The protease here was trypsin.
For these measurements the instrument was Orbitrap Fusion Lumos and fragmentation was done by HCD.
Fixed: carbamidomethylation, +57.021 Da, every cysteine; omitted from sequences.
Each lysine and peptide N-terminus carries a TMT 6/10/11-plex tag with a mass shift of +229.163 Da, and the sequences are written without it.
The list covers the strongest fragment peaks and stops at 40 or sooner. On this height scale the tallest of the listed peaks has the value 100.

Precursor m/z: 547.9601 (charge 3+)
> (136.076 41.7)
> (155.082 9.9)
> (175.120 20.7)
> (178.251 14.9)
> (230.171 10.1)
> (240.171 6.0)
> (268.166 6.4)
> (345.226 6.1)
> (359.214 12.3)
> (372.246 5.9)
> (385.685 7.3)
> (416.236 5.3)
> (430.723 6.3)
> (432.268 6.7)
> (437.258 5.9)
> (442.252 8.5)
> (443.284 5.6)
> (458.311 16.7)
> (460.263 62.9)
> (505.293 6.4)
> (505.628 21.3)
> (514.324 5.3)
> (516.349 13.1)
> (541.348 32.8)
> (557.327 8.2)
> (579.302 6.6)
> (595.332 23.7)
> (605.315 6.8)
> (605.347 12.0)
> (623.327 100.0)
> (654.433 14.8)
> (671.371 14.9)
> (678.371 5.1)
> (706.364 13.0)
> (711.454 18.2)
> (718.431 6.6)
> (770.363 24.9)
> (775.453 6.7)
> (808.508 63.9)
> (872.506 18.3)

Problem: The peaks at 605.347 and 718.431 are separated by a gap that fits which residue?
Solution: The spacing comes out at 113.084. That corresponds to leucine or isoleucine (L/I), residue mass 113.084.

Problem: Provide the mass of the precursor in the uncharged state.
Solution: With 1.00728 as the proton mass, (m/z − 1.00728) × 3 = 1640.858 Da.

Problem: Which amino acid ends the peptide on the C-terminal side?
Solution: Arginine, symbol R.

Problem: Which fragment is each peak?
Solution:
175.12	y1
345.23	y3
458.31	y4
605.35	y5
718.43	y6
775.45	y7
872.51	y8
359.21	b1
460.26	b2
623.33	b3
770.36	b4
541.35	y5-CH4SO
654.43	y6-CH4SO
711.45	y7-CH4SO
808.51	y8-CH4SO
442.25	b2-H2O
605.32	b3-H2O
706.36	b4-CH4SO
432.27	a2
595.33	a3
155.08	internal-PG
268.17	internal-PGI
136.08	immonium Y
230.17	tag ion

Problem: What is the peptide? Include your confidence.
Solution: ETYM[+15.9949]PGIM[+15.9949]LAVR - 0.99